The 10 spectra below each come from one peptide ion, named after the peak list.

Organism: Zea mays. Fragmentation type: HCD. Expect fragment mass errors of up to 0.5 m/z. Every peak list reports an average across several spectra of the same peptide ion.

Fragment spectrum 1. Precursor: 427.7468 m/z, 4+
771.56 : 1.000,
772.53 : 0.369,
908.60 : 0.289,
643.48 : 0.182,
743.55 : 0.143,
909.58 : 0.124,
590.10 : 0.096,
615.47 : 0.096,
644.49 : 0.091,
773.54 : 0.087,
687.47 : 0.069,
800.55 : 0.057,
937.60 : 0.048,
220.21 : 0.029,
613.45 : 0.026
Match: RIPLYQHIANLAGNK
Estimated confidence: fairly high, 90%
Formula: C77H126N24O20; Monoisotopic mass: 1706.9580 Da
Peak identities: b5 at 643.48 | b5+i at 644.49 | y7 at 687.47 | a6 at 743.55 | b6 at 771.56 | b6+i at 772.53 | y8 at 800.55 | b7 at 908.60 | b7+i at 909.58 | y9 at 937.60

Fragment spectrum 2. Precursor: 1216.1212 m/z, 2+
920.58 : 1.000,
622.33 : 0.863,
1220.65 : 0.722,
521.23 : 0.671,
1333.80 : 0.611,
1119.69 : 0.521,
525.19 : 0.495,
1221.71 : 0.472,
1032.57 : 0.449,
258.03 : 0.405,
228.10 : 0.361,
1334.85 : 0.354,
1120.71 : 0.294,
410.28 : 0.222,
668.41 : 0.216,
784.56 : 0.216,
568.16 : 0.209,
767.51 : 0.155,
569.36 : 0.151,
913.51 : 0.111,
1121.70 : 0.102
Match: VGAEANLEQWLTSLPSLTTGESK
Estimated confidence: fairly high, 90%
Formula: C106H171N27O38; Monoisotopic mass: 2430.2278 Da
Peak identities: b3 at 228.10 | b5-H2O at 410.28 | y5 at 521.23 | b6-NH3 at 525.19 | y6 at 622.33 | b8-NH3 at 767.51 | b8 at 784.56 | y10 at 1032.57 | y11 at 1119.69 | y11+i at 1120.71 | y12 at 1220.65 | y12+i at 1221.71 | y13 at 1333.80 | y13+i at 1334.85

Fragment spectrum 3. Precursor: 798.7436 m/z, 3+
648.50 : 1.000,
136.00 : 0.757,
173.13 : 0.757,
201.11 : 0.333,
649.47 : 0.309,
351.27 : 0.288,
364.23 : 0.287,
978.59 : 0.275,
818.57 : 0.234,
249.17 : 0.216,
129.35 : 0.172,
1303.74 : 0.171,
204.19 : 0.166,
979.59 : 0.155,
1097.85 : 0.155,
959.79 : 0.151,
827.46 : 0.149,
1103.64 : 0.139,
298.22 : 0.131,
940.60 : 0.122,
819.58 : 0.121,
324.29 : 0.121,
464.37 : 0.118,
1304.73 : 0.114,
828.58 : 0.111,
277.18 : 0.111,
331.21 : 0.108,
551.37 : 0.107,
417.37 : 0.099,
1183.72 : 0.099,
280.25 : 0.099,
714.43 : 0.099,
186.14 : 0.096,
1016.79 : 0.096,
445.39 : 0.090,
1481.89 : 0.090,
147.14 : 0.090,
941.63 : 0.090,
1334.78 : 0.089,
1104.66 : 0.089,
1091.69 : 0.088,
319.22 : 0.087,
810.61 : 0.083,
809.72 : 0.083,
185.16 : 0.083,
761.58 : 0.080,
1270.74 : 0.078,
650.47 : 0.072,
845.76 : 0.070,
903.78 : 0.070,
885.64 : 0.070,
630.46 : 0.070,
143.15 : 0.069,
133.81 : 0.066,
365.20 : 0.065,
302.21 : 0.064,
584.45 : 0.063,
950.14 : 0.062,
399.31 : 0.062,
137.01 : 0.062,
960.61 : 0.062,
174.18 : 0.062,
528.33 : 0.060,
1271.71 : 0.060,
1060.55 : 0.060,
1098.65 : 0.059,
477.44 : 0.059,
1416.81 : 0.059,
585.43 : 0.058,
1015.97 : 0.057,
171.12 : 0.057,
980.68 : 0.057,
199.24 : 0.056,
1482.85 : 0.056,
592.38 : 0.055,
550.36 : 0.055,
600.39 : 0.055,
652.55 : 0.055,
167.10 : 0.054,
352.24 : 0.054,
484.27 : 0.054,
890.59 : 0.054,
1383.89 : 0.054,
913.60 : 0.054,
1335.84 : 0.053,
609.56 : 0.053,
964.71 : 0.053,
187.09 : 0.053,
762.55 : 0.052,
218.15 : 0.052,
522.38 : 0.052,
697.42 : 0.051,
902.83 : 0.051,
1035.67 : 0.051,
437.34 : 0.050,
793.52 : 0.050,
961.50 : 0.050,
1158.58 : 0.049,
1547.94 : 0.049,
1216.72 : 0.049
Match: SLYLLDAHFNELC[Carbamidomethyl]GLPSLFGK
Estimated confidence: high, 99%
Formula: C111H168N26O31S; Monoisotopic mass: 2393.2090 Da
Peak identities: imm. Y at 136.00 | y1 at 147.14 | a2 at 173.13 | y2-H2O at 186.14 | b2 at 201.11 | y2 at 204.19 | y3 at 351.27 | y3+i at 352.24 | b3 at 364.23 | b3+i at 365.20 | y4 at 464.37 | b4 at 477.44 | y5 at 551.37 | y6-H2O at 630.46 | y6 at 648.50 | y6+i at 649.47 | b11(2+) at 652.55 | y7 at 761.58 | y8 at 818.57 | y8+i at 819.58 | y17(2+) at 959.79 | y9 at 978.59 | y9+i at 979.59 | b9 at 1060.55 | y10 at 1091.69 | y19(2+) at 1097.85 | b11 at 1303.74 | b11+i at 1304.73 | y12 at 1334.78 | y12+i at 1335.84 | b12 at 1416.81 | y13 at 1481.89 | y13+i at 1482.85

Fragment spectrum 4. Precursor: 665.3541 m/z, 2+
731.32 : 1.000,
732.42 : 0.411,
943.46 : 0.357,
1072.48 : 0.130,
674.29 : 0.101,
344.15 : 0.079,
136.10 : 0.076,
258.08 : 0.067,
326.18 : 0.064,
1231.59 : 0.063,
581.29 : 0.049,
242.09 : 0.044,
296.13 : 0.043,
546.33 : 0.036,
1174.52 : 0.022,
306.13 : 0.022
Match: VGTELVGEQLER
Estimated confidence: fairly high, 90%
Formula: C56H96N16O21; Monoisotopic mass: 1328.6936 Da
Peak identities: b3 at 258.08 | b6-H2O at 581.29 | y5 at 674.29 | y6 at 731.32 | y6+i at 732.42 | y8 at 943.46 | y9 at 1072.48

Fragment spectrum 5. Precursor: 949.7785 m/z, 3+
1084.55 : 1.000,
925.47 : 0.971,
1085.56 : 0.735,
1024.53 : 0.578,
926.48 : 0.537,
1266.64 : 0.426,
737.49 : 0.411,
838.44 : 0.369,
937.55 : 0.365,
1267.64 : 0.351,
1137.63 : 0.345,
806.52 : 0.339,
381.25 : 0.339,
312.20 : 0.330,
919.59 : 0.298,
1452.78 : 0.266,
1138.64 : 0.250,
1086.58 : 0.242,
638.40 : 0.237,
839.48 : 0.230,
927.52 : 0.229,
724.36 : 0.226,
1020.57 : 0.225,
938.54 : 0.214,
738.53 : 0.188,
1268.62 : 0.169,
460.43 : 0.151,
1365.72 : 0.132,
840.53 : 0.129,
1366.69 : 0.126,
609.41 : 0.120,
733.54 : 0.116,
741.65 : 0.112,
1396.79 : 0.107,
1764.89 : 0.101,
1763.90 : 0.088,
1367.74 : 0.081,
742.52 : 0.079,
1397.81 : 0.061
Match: VHQTGDVSLM[Oxidation]PDVSVELVSNMMEEGK
Estimated confidence: fairly high, 90%
Formula: C118H195N31O44S3; Monoisotopic mass: 2846.3136 Da
Peak identities: b9-H2O(2+) at 460.43 | b6 at 638.40 | y6 at 724.36 | b7 at 737.49 | b7+i at 738.53 | b8-H2O at 806.52 | y7 at 838.44 | y7+i at 839.48 | b9-H2O at 919.59 | y8 at 925.47 | y8+i at 926.48 | b9 at 937.55 | b9+i at 938.54 | y9 at 1024.53 | b10 at 1084.55 | b10+i at 1085.56 | y10 at 1137.63 | y10+i at 1138.64 | y11 at 1266.64 | y11+i at 1267.64 | y12 at 1365.72 | y12+i at 1366.69 | y13 at 1452.78 | y16 at 1763.90 | y16+i at 1764.89

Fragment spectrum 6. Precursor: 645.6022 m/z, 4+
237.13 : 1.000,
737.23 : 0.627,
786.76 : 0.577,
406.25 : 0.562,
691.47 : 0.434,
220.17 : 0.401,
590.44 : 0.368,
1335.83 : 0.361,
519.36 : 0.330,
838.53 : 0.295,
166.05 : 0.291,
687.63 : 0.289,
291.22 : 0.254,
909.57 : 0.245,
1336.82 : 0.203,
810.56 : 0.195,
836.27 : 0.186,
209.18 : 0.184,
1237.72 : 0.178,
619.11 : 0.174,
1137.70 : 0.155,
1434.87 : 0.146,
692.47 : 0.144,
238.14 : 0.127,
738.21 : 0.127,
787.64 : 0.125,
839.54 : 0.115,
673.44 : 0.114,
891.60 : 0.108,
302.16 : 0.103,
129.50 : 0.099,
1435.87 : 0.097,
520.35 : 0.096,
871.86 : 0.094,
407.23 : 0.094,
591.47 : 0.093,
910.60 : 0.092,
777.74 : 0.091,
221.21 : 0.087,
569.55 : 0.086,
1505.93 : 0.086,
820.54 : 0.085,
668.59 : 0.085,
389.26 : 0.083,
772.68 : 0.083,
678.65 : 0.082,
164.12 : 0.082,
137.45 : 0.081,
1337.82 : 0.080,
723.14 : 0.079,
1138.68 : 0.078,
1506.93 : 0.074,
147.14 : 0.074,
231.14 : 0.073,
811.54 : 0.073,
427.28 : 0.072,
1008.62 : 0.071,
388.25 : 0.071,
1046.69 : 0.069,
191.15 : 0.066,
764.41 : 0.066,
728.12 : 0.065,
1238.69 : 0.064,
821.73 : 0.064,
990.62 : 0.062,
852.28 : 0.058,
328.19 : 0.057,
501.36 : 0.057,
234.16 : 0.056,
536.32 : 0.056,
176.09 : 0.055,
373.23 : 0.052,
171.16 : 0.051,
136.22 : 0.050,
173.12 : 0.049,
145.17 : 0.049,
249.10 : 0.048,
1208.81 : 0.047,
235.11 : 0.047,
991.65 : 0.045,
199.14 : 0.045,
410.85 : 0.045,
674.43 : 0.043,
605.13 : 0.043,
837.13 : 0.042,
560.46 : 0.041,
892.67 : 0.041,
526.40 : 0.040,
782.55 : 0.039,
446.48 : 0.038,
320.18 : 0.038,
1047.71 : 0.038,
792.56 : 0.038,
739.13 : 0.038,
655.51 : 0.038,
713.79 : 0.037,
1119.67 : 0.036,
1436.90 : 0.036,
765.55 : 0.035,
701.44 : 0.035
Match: VHPTFTLLHPTEVVVAFTAIN[Deamidated]GSK
Estimated confidence: high, 99%
Formula: C120H187N29O34; Monoisotopic mass: 2578.3795 Da
Peak identities: y1 at 147.14 | a2 at 209.18 | y2 at 234.16 | b2 at 237.13 | y3 at 291.22 | y4-H2O at 388.25 | y4-NH3 at 389.26 | y4 at 406.25 | y4+i at 407.23 | y5-H2O at 501.36 | y5 at 519.36 | y5+i at 520.35 | y6 at 590.44 | y6+i at 591.47 | y13(2+) at 668.59 | y7-H2O at 673.44 | b12-H2O(2+) at 678.65 | b12(2+) at 687.63 | y7 at 691.47 | y7+i at 692.47 | b13(2+) at 737.23 | b14-H2O(2+) at 777.74 | b14(2+) at 786.76 | y8-H2O at 820.54 | y16(2+) or b15(2+) at 836.27 | y8 at 838.53 | y8+i at 839.54 | b16(2+) at 871.86 | b8-H2O or y9-H2O at 891.60 | y9 or b8 at 909.57 | y10 at 1008.62 | b9 at 1046.69 | b9+i at 1047.71 | y13 at 1335.83 | y13+i at 1336.82

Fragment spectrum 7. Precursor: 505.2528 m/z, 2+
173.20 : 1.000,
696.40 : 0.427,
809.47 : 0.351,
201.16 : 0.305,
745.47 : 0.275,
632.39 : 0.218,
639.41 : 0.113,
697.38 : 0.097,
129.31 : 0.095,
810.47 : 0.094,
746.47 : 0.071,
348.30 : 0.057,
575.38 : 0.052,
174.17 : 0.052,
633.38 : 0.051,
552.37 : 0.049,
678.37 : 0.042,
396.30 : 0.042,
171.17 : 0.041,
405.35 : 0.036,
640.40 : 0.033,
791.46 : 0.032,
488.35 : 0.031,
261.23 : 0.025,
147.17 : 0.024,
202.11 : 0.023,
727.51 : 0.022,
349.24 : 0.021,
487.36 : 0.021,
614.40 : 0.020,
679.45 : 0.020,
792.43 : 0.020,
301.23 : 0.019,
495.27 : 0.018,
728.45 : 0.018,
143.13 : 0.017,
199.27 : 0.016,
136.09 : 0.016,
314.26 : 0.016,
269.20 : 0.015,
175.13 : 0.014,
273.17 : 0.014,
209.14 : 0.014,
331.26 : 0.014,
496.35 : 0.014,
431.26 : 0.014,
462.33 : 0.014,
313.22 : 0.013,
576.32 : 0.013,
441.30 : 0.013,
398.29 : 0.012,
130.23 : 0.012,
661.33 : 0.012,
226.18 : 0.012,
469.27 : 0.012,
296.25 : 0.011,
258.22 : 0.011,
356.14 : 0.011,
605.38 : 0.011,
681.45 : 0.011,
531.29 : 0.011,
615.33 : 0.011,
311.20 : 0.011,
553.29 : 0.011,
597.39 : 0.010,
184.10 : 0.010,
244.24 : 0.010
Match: SILGSGM[Oxidation]SNK
Estimated confidence: high, 99%
Formula: C40H72N12O16S; Monoisotopic mass: 1008.4910 Da
Peak identities: y1-H2O at 129.31 | y1 at 147.17 | a2 at 173.20 | b2 at 201.16 | y2 at 261.23 | y3 at 348.30 | y8-H2O(2+) at 396.30 | y8(2+) at 405.35 | a6 at 487.36 | y5 at 552.37 | y5+i at 553.29 | y6 at 639.41 | y6+i at 640.40 | y7-H2O at 678.37 | y7-H2O+i at 679.45 | y7 at 696.40 | y7+i at 697.38 | y8-H2O at 791.46 | y8 at 809.47 | y8+i at 810.47

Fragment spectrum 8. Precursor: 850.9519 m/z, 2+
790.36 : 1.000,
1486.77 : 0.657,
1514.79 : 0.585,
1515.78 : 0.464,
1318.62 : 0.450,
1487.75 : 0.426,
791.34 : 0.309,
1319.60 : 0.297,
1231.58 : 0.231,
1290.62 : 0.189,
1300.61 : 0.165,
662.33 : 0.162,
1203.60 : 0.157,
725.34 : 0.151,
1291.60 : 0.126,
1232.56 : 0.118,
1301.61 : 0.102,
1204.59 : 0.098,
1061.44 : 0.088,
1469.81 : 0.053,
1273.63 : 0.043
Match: RYAASLQPSSGLSPVPA
Estimated confidence: fairly high, 90%
Formula: C75H121N21O24; Monoisotopic mass: 1699.8893 Da
Peak identities: b6 at 662.33 | b7 at 790.36 | b7+i at 791.34 | b10 at 1061.44 | a12 at 1203.60 | b12 at 1231.58 | b12+i at 1232.56 | a13 at 1290.62 | b13-H2O at 1300.61 | b13 at 1318.62 | b13+i at 1319.60 | a15 at 1486.77 | b15 at 1514.79 | b15+i at 1515.78

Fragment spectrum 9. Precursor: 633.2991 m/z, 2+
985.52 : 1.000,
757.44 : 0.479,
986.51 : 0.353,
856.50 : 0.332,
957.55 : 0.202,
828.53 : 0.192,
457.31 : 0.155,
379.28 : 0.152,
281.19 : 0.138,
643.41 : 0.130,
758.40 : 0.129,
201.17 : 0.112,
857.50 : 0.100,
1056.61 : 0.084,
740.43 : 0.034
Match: RGDQWNVEVY
Estimated confidence: high, 99%
Formula: C56H80N16O18; Monoisotopic mass: 1264.5836 Da
Peak identities: y2 at 281.19 | b6(2+) at 379.28 | b4 at 457.31 | b5 at 643.41 | b6-NH3 at 740.43 | b6 at 757.44 | b6+i at 758.40 | a7 at 828.53 | b7 at 856.50 | b7+i at 857.50 | a8 at 957.55 | b8 at 985.52 | b8+i at 986.51 | a9 at 1056.61

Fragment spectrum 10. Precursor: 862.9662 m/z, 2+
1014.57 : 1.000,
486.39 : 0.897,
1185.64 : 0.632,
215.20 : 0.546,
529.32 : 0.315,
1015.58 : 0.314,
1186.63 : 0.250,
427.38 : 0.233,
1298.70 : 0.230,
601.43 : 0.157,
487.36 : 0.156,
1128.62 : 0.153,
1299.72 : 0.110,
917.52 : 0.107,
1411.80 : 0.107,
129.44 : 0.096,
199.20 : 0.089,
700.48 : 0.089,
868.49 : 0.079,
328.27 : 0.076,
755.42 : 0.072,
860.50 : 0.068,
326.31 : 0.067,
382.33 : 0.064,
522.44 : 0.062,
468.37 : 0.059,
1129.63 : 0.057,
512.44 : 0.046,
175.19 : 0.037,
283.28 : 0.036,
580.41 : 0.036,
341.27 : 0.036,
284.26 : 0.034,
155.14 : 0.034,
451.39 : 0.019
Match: TLVLLGNPGC[Carbamidomethyl]VDPELK
Estimated confidence: high, 99%
Formula: C76H129N19O24S; Monoisotopic mass: 1723.9179 Da
Peak identities: b2 at 215.20 | b4 at 427.38 | y4-H2O at 468.37 | y4 at 486.39 | y4+i at 487.36 | a5 at 512.44 | b5-H2O at 522.44 | b6-NH3 at 580.41 | y5 at 601.43 | y6 at 700.48 | y7 at 860.50 | y8 at 917.52 | y9 at 1014.57 | y9+i at 1015.58 | y10 at 1128.62 | y10+i at 1129.63 | y11 at 1185.64 | y11+i at 1186.63 | y12 at 1298.70 | y12+i at 1299.72 | y13 at 1411.80